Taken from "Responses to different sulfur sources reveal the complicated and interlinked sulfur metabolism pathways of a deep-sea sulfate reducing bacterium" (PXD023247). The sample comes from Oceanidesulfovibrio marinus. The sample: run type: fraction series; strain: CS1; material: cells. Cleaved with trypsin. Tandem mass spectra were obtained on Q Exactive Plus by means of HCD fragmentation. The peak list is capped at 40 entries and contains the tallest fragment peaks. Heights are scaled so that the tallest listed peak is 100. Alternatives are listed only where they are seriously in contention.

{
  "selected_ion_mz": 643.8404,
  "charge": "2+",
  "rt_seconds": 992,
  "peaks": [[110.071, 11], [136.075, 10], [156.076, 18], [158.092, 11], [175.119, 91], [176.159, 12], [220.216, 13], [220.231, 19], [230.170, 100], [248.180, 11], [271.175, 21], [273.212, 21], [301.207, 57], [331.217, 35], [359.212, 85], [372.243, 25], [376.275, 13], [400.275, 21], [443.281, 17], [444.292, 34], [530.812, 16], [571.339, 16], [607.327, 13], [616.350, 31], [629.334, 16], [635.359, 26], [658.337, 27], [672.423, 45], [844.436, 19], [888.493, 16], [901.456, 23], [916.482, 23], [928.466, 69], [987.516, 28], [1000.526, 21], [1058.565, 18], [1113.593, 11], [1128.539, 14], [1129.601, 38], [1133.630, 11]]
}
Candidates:
  [TMT6plex]-EPMAPGSNVR (90%)
Monoisotopic mass: 1285.6652 Da | Bonds covered: 3 of 9 | From protein: YkgJ family cysteine cluster protein (DQK91_01895, A0A6P1ZQY3) | Neutral mass: 1285.666 Da | Residues the ladder does not order: P2-A4, P5-V9
Peak labels: y1-NH3 158.09, y1 175.12, cleaved tag 230.17, a1 331.22, b1 359.21, y6 629.33, b4 658.34, y9 928.47